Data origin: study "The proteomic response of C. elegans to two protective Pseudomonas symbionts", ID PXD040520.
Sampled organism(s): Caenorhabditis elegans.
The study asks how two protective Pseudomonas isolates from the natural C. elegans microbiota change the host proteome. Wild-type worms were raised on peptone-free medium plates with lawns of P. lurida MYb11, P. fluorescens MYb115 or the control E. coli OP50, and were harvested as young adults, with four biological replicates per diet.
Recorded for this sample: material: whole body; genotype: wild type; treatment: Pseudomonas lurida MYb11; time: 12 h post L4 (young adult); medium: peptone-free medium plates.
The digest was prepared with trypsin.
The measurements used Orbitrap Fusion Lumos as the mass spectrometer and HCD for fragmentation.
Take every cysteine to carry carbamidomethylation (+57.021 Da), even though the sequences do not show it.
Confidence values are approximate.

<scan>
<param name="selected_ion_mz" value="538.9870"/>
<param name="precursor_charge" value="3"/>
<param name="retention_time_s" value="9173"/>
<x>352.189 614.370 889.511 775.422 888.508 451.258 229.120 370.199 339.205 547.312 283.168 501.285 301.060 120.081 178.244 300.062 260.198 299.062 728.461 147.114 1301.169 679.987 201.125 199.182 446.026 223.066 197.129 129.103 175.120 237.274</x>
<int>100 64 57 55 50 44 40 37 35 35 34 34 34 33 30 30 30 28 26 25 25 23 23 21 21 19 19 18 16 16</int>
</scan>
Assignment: KFPQLILDLATDLK (99%)
PTMs: none
Molecular formula: C76H127N17O21
Mass error: -0.0 ppm
Explained intensity: 43%
Bonds covered: 7 of 13
Taxon: Caenorhabditis elegans
Observed mass: 1613.939 Da
Residues the ladder does not order: K1-Q4, D8-L9, A10-D12
Assignments: immonium F at 120.081, y1-H2O+ at 129.103, y1+ at 147.114, y2+ at 260.198, int PQL at 339.205, b4+ at 501.285, y5+ at 547.312, b5+ at 614.370, y7+ at 775.422, y8+ at 888.508, y8+ M+1 at 889.511